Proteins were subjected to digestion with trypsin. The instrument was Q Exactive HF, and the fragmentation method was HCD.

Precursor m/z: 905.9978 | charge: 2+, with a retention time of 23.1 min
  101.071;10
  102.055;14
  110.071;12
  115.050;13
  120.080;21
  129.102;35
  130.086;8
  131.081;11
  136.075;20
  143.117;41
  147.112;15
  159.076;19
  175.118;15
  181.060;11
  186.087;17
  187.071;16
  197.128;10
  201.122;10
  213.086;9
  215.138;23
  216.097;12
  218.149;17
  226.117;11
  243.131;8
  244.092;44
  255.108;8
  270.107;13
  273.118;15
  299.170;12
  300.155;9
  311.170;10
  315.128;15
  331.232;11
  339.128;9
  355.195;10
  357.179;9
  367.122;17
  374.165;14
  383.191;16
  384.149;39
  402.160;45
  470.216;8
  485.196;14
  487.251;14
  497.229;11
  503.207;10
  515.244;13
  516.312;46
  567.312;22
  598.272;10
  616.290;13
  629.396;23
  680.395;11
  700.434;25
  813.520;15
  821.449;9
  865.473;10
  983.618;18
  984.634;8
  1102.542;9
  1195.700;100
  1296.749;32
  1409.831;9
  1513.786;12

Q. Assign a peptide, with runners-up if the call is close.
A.
#1 SAGGEITPDGLLAIGQIAK	confident, 99%

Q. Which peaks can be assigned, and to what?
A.
- y1 +K, 147.112
- y2 +A, 218.149
- y3 +I, 331.232
- y5 +GQ, 516.312
- y6 +I, 629.396
- y7 +A, 700.434
- y8 +L, 813.520
- y10 +GL, 983.618
- y12 +PD, 1195.700
- y13 +T, 1296.749
- y14 +I, 1409.831
- b2 +SA, 159.076
- b3 +G, 216.097
- b4 +G, 273.118
- b5 +E, 402.160
- b6 +I, 515.244
- b7 +T, 616.290
- y1-H2O, 129.102
- y1-NH3, 130.086
- y2-NH3, 201.122
- b4-H2O, 255.108
- b5-H2O, 384.149
- b6-H2O, 497.229
- a2, 131.081
- a5, 374.165
- a6, 487.251
- int. GG, 115.050
- int. GQ, 186.087
- int. GE, 187.071
- int. IT-H2O, 197.128
- int. PD, 213.086
- int. IT, 215.138
- int. EI, 243.131
- int. GGE, 244.092
- int. PDG, 270.107
- int. IGQ, 299.170
- int. GEI, 300.155
- int. AGGE, 315.128
- int. PDGL, 383.191
- int. PDGLLA, 567.312
- Q immonium, 101.071
- E immonium, 102.055

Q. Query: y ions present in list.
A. y1, y2, y3, y5, y6, y7, y8, y10, y12, y13 and y14.

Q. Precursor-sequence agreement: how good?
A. Taking 905.9991 as the calculated m/z, the error equals -1.4 ppm.